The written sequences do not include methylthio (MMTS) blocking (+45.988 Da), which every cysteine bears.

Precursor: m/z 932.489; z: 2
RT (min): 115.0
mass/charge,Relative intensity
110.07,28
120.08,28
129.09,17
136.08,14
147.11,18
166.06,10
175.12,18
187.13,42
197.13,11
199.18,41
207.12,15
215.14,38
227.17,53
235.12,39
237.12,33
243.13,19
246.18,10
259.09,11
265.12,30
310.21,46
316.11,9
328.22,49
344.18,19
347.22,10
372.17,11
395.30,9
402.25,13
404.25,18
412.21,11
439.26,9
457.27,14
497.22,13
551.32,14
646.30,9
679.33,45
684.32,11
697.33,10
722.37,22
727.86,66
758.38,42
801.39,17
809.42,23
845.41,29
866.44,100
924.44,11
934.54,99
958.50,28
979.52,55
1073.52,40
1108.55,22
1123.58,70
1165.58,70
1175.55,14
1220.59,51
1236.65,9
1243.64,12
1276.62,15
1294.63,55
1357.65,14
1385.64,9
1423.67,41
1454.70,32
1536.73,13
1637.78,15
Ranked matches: {"LLTLEEGELGSGNFGTVK": 0.99}
Mods: none
Formula: C82H134N20O29
Share of listed intensity explained: 41%
Bond coverage: 14 of 17
Source protein: Tyrosine-protein kinase SYK (SYK, F1N9Y5)
Species: Gallus gallus
Fragment ions:
ion	m/z
y9	866.44
y12	1165.58
y10	979.52
y13	1294.63
b2	227.17
b3	328.22
b3-H2O	310.21
a2	199.18
y14	1423.67
immonium F	120.08
y8	809.42
y7	722.37
y11	1108.55
int TLE	344.18
y1	147.11
y4	404.25
y16	1637.78
y13-H2O	1276.62
y5	551.32
y15	1536.73
y2	246.18
int EEG	316.11

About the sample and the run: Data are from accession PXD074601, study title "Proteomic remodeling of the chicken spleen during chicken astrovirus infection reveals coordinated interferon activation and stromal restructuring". Species sampled: Gallus gallus. Experimental condition: strain: specific-pathogen-free White Leghorn; material: spleen; time: 4 days post-infection. The protease here was trypsin. The instrument used was Q Exactive.